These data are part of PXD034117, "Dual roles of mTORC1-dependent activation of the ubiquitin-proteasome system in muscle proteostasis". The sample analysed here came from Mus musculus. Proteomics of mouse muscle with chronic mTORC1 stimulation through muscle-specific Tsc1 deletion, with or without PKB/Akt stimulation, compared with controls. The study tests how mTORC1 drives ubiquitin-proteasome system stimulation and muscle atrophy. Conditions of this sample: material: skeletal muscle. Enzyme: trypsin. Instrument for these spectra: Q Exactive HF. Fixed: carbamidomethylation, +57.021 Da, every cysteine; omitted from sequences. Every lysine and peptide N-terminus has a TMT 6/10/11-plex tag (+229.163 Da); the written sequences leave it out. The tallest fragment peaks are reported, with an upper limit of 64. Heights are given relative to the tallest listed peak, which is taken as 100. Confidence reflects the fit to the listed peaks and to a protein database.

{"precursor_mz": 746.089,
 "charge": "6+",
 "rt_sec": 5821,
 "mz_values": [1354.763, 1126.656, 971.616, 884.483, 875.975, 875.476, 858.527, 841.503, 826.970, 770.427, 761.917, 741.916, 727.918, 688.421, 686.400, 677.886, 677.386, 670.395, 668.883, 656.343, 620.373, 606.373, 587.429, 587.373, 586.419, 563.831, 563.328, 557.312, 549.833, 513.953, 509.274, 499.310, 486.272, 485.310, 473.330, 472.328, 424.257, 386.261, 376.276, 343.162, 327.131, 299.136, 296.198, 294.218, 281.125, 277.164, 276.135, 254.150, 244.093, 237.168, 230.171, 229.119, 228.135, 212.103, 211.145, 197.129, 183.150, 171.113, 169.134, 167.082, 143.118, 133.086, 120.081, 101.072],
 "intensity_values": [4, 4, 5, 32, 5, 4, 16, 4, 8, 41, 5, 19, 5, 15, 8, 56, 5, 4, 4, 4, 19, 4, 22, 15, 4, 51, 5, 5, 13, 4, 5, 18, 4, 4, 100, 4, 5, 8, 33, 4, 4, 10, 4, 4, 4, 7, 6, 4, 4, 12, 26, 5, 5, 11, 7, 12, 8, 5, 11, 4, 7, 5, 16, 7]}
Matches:
1. KPSPEELDQGIDPNSPLFQAILDNPVVQLGLTNPK 90%
Share of listed intensity explained: 90%; Bonds covered: 16 of 34; Protein's organism: Mus musculus; Observed mass: 4470.490 Da
Ions assigned: 101.072: imm Q; 120.081: imm F; 143.118: int GI-CO; 169.134: int PV-CO; 171.113: int GI; 183.150: int PL-CO; 197.129: int PV; 211.145: int PL; 212.103: int PN; 228.135: int VQ; 229.119: int LD; 230.171: intact tag; 237.168: y2++; 244.093: int DQ; 276.135: int FQ; 281.125: int PNS-H2O; 294.218: b1++; 296.198: int PVV; 299.136: int PNS; 327.131: int DPN; 343.162: int LDN; 376.276: y1; 386.261: b3++; 424.257: int PVVQ; 473.330: y2; 486.272: int PLFQ; 499.310: b5++; 509.274: int PNSPL; 557.312: int PLFQA; 563.831: b6++; 587.373: y3; 587.429: b1; 620.373: b7++; 656.343: int PNSPLF; 668.883: b8-H2O++; 670.395: int PLFQAI; 677.886: b8++; 688.421: y4; 741.916: b9++; 761.917: b10-NH3++; 770.427: b10++; 826.970: b11++; 841.503: y6-NH3; 858.527: y6; 875.476: b12-H2O++; 875.975: b12-NH3++; 884.483: b12++; 971.616: y7; 1126.656: b6; 1354.763: b8